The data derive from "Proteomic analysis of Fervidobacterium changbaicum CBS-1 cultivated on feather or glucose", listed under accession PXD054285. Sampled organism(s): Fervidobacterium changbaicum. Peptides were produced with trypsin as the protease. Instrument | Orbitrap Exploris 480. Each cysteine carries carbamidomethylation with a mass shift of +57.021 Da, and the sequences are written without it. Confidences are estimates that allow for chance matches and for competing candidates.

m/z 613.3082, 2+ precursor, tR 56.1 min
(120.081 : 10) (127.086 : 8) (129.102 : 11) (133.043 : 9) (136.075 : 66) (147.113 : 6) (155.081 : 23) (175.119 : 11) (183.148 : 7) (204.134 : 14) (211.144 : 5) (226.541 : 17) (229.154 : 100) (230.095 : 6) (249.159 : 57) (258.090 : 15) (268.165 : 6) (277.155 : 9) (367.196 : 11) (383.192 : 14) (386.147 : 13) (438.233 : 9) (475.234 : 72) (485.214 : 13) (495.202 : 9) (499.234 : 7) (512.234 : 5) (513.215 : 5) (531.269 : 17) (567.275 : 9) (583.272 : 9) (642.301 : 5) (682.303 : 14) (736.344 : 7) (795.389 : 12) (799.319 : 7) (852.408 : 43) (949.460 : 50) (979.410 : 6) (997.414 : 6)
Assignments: {"147.113": "y1 +K", "204.134": "y2 +G", "367.196": "y3 +Y", "438.233": "y4 +A", "567.275": "y5 +E", "682.303": "y6 +D", "795.389": "y7 +L", "852.408": "y8 +G", "949.460": "y9 +P", "475.234": "y9^2+", "277.155": "b2 +LY", "129.102": "y1-H2O", "249.159": "a2", "127.086": "int. PG-CO", "155.081": "int. PG", "268.165": "int. PGL", "383.192": "int. PGLD", "512.234": "int. PGLDE", "583.272": "int. PGLDEA", "136.075": "Imm-Y"}
Candidate sequences:
  LYPGLDEAYGK, 0.99
Mods: none; Calculated mass: 1224.6027 Da; Mass error: -0.7 ppm; Intensity explained: 62%; Cleavages seen: 9 of 10; Protein match: ABC transporter substrate-binding protein (CBS1_01965, A0ABX5QQA2); Position in protein: 347-357; Taxon: Fervidobacterium changbaicum; Observed mass: 1224.602 Da